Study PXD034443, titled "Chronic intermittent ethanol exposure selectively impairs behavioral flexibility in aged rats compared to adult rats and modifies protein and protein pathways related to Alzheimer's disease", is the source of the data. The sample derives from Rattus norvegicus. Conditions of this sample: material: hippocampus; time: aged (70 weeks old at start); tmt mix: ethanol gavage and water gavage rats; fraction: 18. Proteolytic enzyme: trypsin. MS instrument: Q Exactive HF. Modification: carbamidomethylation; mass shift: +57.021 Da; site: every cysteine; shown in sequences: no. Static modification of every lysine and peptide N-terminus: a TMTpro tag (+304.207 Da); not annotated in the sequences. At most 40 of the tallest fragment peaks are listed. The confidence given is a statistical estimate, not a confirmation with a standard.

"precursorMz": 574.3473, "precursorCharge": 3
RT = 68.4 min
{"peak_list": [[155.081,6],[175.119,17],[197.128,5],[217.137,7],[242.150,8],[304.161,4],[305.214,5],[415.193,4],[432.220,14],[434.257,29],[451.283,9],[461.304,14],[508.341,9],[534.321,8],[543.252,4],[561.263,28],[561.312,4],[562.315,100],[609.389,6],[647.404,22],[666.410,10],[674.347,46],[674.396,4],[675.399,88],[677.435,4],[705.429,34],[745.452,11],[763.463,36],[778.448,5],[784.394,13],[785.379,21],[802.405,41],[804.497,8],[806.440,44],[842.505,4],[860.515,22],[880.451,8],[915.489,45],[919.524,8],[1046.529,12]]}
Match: GVLMVGPPGTGK (prob. 0.99)
Modifications: only the fixed ones | Elemental formula: C65[13C]14H135N15[15N]4O20S | Calculated monoisotopic mass: 1720.0203 Da | Matched intensity: 21% | Bond coverage: 8 of 11 | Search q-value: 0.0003
Explained peaks:
y_5 763.463
b_4 705.429
y_6 860.515
b_2 461.304
y_5-18 745.452
y_4 666.410
y_2 508.341
b_5 804.497
y_3 609.389
tag ion 305.214
a_4 677.435
y_6-18 842.505